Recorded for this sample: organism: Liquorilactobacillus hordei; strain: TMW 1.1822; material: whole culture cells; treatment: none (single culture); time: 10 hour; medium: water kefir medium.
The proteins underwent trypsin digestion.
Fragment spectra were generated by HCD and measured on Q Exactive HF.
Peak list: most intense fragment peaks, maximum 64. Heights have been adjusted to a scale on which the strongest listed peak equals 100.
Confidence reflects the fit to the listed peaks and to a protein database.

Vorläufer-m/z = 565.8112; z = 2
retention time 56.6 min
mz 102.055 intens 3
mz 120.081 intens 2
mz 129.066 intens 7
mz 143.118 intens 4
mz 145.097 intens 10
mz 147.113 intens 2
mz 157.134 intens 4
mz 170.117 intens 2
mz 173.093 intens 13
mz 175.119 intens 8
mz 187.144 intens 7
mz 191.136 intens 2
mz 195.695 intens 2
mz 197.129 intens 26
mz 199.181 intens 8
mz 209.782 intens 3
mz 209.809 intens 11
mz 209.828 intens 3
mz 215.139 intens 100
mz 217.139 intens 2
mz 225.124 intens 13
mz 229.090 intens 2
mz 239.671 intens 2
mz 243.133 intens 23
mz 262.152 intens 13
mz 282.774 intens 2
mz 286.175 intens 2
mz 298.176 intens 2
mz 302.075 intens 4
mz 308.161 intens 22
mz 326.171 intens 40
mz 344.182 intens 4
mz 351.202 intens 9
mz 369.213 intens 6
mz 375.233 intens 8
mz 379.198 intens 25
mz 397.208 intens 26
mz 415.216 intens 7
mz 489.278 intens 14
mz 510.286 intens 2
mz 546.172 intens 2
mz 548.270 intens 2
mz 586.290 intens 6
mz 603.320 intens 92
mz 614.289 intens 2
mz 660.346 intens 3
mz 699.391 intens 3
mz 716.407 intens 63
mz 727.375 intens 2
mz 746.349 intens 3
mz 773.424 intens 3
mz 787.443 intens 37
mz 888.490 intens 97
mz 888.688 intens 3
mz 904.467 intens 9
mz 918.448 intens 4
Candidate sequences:
- EITAINNLSR, probability 99%
Theoretical neutral mass: 1129.6091 Da | Mass error: -1.1 ppm | Bond coverage: 8 of 9 | Protein's organism: Liquorilactobacillus hordei | Precursor neutral mass: 1129.608 Da
Interpreted peaks: {"y1": 175.119, "y2": 262.152, "y3": 375.233, "y4": 489.278, "y5": 603.320, "y6": 716.407, "y7": 787.443, "y8": 888.490, "b2": 243.133, "b3": 344.182, "b4": 415.216, "y5-NH3": 586.290, "b2-H2O": 225.124, "b3-H2O": 326.171, "b4-H2O": 397.208, "b5-H2O": 510.286, "a1": 102.055, "a2": 215.139, "internal TA-CO": 145.097, "internal TA": 173.093, "internal ITA": 286.175}